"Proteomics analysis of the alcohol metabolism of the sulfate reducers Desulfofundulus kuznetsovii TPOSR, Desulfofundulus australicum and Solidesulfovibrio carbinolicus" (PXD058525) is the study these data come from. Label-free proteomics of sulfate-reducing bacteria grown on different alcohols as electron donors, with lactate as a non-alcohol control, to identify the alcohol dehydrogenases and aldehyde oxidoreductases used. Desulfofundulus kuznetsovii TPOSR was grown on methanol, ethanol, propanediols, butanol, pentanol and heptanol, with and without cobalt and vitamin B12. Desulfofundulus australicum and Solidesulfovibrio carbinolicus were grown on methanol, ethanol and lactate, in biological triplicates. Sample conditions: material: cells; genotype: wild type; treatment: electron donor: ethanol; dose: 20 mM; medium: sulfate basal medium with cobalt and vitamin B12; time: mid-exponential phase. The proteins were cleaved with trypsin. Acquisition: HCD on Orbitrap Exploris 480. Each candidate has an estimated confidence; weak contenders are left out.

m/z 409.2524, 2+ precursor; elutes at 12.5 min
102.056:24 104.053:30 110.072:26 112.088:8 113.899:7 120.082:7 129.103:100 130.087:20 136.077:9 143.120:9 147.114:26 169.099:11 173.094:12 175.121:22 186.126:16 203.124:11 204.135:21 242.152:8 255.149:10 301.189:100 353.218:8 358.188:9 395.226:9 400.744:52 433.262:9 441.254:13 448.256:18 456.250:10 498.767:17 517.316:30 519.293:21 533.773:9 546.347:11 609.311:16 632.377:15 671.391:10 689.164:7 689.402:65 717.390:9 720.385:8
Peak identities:
147.114 → y1 +K
204.135 → y2 +G
301.189 → y3 +P
448.256 → y4 +F
519.293 → y5 +A
632.377 → y6 +I
689.402 → y7 +G
186.126 → b2 +KG
517.316 → b5 +IAF
671.391 → b7 +PG
129.103 → y1-H2O
130.087 → y1-NH3
169.099 → b2-NH3
353.218 → b4-NH3
400.744 → precursor-NH3²⁺
242.152 → GIA internal
120.082 → immonium F
Match: KGIAFPGK, 0.99
Mods: none
Elemental formula: C39H64N10O9
Precursor error: +5.5 ppm
Bond coverage: 7 of 7
Protein match: Pyruvate kinase (pyk, A0A4V0YR92)
Neutral mass: 816.490 Da
Residues the ladder does not order: none